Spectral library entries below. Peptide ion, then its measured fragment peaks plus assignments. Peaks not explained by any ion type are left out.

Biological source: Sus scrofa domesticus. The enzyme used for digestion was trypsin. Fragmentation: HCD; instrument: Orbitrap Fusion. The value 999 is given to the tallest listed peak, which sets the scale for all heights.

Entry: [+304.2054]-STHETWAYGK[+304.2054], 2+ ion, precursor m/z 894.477
* m=110.072 i=243 (immonium H)
* m=392.240 i=755 (b1)
* m=421.716 i=140 (b5-H2O++)
* m=430.724 i=225 (b5++)
* m=451.315 i=477 (y1)
* m=465.292 i=121 (a2)
* m=475.275 i=363 (b2-H2O)
* m=493.288 i=473 (b2)
* m=508.335 i=999 (y2)
* m=550.277 i=137 (b7-H2O++)
* m=559.280 i=137 (b7++)
* m=602.352 i=464 (a3)
* m=612.335 i=234 (b3-H2O)
* m=630.348 i=558 (b3)
* m=671.399 i=690 (y3)
* m=731.396 i=408 (a4)
* m=742.440 i=508 (y4)
* m=759.386 i=807 (b4)
* m=842.431 i=465 (b5-H2O)
* m=860.439 i=476 (b5)
* m=885.472 i=186 (precursor-H2O++)
* m=928.514 i=365 (y5)
* m=1018.527 i=352 (a6)
* m=1028.510 i=188 (b6-H2O)
* m=1029.560 i=403 (y6)
* m=1046.520 i=415 (b6)
* m=1117.554 i=536 (b7)
* m=1158.608 i=207 (y7)
* m=1280.621 i=228 (b8)
* m=1295.671 i=130 (y8)
* m=1337.660 i=129 (b9)
Estimated confidence: 99%

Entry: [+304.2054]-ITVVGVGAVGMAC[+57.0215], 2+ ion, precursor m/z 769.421
* m=129.102 i=61 (int(VG-CO))
* m=133.043 i=143 (immonium C(cam))
* m=157.097 i=123 (int(VG))
* m=179.049 i=999 (y1)
* m=189.070 i=90 (int(GM))
* m=228.134 i=80 (int(VGA))
* m=250.086 i=684 (y2)
* m=390.297 i=94 (a1)
* m=418.292 i=609 (b1)
* m=501.326 i=217 (b2-H2O)
* m=519.340 i=297 (b2)
* m=590.417 i=102 (a3)
* m=600.399 i=200 (b3-H2O)
* m=618.409 i=548 (b3)
* m=717.478 i=366 (b4)
* m=774.498 i=584 (b5)
* m=845.578 i=81 (a6)
* m=873.565 i=251 (b6)
* m=930.588 i=338 (b7)
* m=1001.626 i=392 (b8)
* m=1157.718 i=117 (b10)
Estimated confidence: 99%

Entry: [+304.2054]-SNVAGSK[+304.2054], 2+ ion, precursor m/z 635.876
* m=364.245 i=69 (a1)
* m=392.240 i=415 (b1)
* m=451.313 i=386 (y1)
* m=478.286 i=110 (a2)
* m=488.271 i=192 (b2-H2O)
* m=489.261 i=79 (b2-NH3)
* m=506.283 i=999 (b2)
* m=538.347 i=174 (y2)
* m=577.357 i=462 (a3)
* m=587.341 i=73 (b3-H2O)
* m=595.367 i=403 (y3)
* m=605.352 i=701 (b3)
* m=626.872 i=100 (precursor-H2O++)
* m=627.371 i=122 (precursor-NH3++)
* m=666.405 i=472 (y4)
* m=676.388 i=496 (b4)
* m=733.411 i=207 (b5)
* m=765.471 i=140 (y5)
* m=802.434 i=95 (b6-H2O)
* m=820.443 i=167 (b6)
* m=879.512 i=141 (y6)
Estimated confidence: 99%

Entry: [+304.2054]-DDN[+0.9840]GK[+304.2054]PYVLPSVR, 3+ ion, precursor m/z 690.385
* m=175.119 i=414 (y1)
* m=360.193 i=182 (int(PYV))
* m=420.235 i=517 (b1)
* m=441.246 i=241 (y4-NH3)
* m=458.273 i=471 (y4)
* m=535.262 i=616 (b2)
* m=570.309 i=255 (b5++)
* m=571.361 i=254 (y5)
* m=650.290 i=758 (b3)
* m=657.355 i=144 (int(PYVLPS))
* m=670.426 i=207 (y6)
* m=700.367 i=127 (b7++)
* m=707.313 i=156 (b4)
* m=710.433 i=477 (y10++)
* m=767.951 i=95 (y11++)
* m=768.449 i=103 (y11++ 13C)
* m=833.486 i=138 (y7)
* m=930.542 i=999 (y8)
Estimated confidence: 99%